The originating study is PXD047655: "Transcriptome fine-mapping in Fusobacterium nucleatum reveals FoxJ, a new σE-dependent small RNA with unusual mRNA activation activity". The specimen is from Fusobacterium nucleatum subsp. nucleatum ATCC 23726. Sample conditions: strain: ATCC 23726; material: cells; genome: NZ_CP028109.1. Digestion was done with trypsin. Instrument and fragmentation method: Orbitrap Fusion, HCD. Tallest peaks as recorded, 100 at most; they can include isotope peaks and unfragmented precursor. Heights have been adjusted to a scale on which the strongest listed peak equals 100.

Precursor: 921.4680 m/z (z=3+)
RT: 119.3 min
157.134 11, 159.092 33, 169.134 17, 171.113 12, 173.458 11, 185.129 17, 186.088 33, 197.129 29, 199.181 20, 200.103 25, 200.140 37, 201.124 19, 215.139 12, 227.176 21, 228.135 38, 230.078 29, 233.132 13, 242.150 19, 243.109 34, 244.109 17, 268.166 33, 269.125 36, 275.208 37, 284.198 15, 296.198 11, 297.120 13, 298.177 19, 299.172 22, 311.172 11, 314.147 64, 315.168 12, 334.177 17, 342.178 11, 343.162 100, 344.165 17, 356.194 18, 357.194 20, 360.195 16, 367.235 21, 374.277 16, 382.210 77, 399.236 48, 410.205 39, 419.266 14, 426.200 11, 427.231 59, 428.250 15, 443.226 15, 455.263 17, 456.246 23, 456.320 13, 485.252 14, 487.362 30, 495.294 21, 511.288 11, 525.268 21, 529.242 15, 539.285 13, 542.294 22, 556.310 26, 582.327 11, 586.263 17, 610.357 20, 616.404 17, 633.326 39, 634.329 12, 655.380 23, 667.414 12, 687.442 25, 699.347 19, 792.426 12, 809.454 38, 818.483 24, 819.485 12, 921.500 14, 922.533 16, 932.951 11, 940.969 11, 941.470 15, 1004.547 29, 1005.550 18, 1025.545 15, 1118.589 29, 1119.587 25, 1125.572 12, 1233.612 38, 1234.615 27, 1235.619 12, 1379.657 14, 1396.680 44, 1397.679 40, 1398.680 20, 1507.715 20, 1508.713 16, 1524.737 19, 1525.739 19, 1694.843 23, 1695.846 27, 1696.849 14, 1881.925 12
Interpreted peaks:
y2	275.208
y3	374.277
y4	487.362
y5	616.404
y6	687.442
y7	818.483
y9	1004.547
y10	1118.589
y11	1233.612
y12	1396.680
y13	1524.737
y15	1694.843
y16^2	940.969
b3	200.103
b4	314.147
b5	427.231
b11	1125.572
y12-NH3	1379.657
y13-NH3	1507.715
b4-NH3	297.120
b5-NH3	410.205
a5	399.236
GAN internal	243.109
ANI internal	299.172
IND internal	343.162
GANI internal	356.194
IWG internal	357.194
NIIN internal	455.263
IIND internal	456.246
WGLQ internal	485.252
NDIW internal	529.242
Imm-W	159.092
IND internal 13C	344.165
y7 13C	819.485
y16^2 13C	941.470
y9 13C	1005.550
y10 13C	1119.587
y11 13C	1234.615
y11 13C2	1235.619
y12 13C	1397.679
y12 13C2	1398.680
y13-NH3 13C	1508.713
y13 13C	1525.739
y15 13C	1695.846
y15 13C2	1696.849
Suggested sequence: AGANIINDIWGLQYDNGEMAELVKK
Estimated confidence: 99%
Modified residues: none
Error: +2.8 ppm
Intensity explained: 52%
Bond coverage: 17 of 24
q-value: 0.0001
Organism: Fusobacterium nucleatum
Measured neutral mass: 2761.382 Da
Order taken from the database: A1-A3, I6-I9, G17-E18